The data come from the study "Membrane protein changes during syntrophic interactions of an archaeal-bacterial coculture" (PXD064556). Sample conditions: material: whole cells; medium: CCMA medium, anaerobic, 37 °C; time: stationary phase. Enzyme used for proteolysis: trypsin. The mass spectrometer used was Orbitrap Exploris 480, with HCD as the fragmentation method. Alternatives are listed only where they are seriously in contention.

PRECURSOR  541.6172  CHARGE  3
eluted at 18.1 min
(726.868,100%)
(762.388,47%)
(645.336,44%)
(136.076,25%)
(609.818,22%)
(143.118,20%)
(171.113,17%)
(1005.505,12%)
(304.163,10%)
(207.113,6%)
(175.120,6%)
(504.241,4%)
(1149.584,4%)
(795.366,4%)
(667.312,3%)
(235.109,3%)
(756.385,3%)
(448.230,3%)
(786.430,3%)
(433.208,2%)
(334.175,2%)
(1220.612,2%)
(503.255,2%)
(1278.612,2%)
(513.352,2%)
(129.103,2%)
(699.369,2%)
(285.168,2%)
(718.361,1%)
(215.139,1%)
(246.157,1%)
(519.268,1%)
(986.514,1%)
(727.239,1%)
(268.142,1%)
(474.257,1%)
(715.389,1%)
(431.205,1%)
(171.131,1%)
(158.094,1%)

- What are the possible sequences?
  VAYAGRPIGAYAEER
Assignment confidence: very high, 99%

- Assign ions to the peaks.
  175.120  y1+
304.163  y2+
433.208  y3+
504.241  y4+
667.312  y5+
795.366  y7+
1005.505  y9+
503.255  y9++
609.818  y11++
645.336  y12++
726.868  y13++
762.388  y14++
171.113  b2+
334.175  b3+
715.389  b7+
158.094  y1-NH3+
718.361  y13-NH3++
143.118  a2+
207.113  AY-CO internal
235.109  AY internal
285.168  AGR internal
448.230  YAGR internal
136.076  Y immonium

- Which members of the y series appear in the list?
  y1, y2, y3, y4, y5, y7, y9, y11, y12, y13 and y14.

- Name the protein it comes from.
  Quinone oxidoreductase (qor, Q727V0, Nitratidesulfovibrio vulgaris), residues 85 to 99.

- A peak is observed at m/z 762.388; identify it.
  Peak m/z 762.388 -> y14++: the last 14 residues (AYAGRPIGAYAEER), charge 2+.